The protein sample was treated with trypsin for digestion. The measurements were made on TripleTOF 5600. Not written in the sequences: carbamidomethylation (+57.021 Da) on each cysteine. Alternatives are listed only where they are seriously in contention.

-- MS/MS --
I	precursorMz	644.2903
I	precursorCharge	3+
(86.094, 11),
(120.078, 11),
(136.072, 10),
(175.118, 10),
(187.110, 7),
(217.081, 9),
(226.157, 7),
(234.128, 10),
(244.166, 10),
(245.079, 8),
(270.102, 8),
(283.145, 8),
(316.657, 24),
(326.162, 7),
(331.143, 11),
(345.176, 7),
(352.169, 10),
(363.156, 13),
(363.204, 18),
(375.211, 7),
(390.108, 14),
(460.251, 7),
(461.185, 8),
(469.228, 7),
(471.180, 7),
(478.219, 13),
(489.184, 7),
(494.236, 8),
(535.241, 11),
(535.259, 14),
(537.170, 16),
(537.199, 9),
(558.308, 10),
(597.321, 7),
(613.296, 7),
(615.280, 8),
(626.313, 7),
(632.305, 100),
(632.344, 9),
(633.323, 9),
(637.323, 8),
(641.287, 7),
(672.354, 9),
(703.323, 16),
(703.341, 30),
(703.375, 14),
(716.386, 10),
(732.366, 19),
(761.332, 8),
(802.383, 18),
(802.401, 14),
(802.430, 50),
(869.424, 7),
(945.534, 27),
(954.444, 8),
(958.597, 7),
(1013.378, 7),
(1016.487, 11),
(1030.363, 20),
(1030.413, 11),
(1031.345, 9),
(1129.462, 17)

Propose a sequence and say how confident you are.
#1 LGCYFCNDVVAPGDSTR (almost certain)

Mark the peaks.
imm(L/I)	86.094
y1	175.118
y6++	316.657
b3	331.143
y3-H2O	345.176
y7++	352.169
y3	363.204
internal CND	390.108
y4-NH3	461.185
y4	478.219
y5	535.241
internal FCND	537.170
y6-NH3	615.280
y6	632.305
b5	641.287
y7	703.341
y8	802.401
b8-NH3	1013.378
y10	1016.487
b8	1030.363
b9	1129.462

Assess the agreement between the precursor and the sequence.
Error in ppm: +7.3 (calculated m/z 644.2856).

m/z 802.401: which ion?
The peak at m/z 802.401 is assigned to y8, which represents the last 8 residues (VAPGDSTR), charge 1+.

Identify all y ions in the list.
y1, y3, y4, y5, y6, y7, y8 and y10.

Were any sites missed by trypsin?
Missed cleavages: none.